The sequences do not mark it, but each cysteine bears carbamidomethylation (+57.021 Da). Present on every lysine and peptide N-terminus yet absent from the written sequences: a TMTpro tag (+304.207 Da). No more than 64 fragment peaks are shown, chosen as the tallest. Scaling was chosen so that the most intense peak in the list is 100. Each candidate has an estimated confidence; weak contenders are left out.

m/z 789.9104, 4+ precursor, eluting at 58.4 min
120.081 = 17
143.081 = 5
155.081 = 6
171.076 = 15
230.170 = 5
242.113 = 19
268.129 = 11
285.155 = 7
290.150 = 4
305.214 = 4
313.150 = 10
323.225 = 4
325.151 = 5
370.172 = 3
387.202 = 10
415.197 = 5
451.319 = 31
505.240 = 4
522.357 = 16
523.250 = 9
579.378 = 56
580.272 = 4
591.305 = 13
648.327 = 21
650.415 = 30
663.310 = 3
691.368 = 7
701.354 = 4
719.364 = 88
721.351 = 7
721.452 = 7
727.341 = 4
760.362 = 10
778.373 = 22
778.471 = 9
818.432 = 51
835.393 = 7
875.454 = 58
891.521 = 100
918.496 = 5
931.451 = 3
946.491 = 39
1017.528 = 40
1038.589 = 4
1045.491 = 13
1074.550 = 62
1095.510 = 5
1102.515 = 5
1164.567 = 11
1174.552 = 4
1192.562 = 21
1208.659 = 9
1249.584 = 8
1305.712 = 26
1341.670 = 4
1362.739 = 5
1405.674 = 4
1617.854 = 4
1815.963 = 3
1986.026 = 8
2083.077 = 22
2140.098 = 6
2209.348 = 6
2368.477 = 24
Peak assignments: 451.319 y1 +K | 522.357 y2 +A | 579.378 y3 +G | 650.415 y4 +A | 721.452 y5 +A | 778.471 y6 +G | 891.521 y7 +P(+15.99) | 1038.589 y8 +F | 1208.659 y10 +P(+15.99)G | 1305.712 y11 +P | 1362.739 y12 +G | 1617.854 y15 +GPT | 1815.963 y17 +PT | 1986.026 y19 +P(+15.99)G | 2083.077 y20 +P | 2140.098 y21 +G | 591.305 b3 +GND | 648.327 b4 +G | 719.364 b5 +A | 818.432 b6 +V | 875.454 b7 +G | 946.491 b8 +A | 1017.528 b9 +A | 1074.550 b10 +G | 1341.670 b13 +PP(+15.99)G | 701.354 b5-H2O | 691.368 a5 | 918.496 a8 | 143.081 internal AA | 155.081 internal GP | 171.076 internal P(+15.99)G | 242.113 internal P(+15.99)GA | 268.129 internal GPP(+15.99) | 285.155 internal GAVG | 313.150 internal GPTG | 325.151 internal GPP(+15.99)G | 370.172 internal P(+15.99)GAAG | 415.197 internal PP(+15.99)GF | 523.250 internal PP(+15.99)GPTG | 120.081 Imm-F | 305.214 cleaved tag
Interpretation: GNDGAVGAAGPP(+15.99)GPTGPTGPP(+15.99)GFP(+15.99)GAAGAK (70%)

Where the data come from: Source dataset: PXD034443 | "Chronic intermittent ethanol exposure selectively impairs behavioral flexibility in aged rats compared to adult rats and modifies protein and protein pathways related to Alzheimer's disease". The sample was prepared from Rattus norvegicus. Recorded for this sample: material: hippocampus; time: aged (70 weeks old at start); tmt mix: ethanol gavage and water gavage rats; fraction: 23. Enzymatic digestion was performed using trypsin. For these measurements the instrument was Q Exactive HF.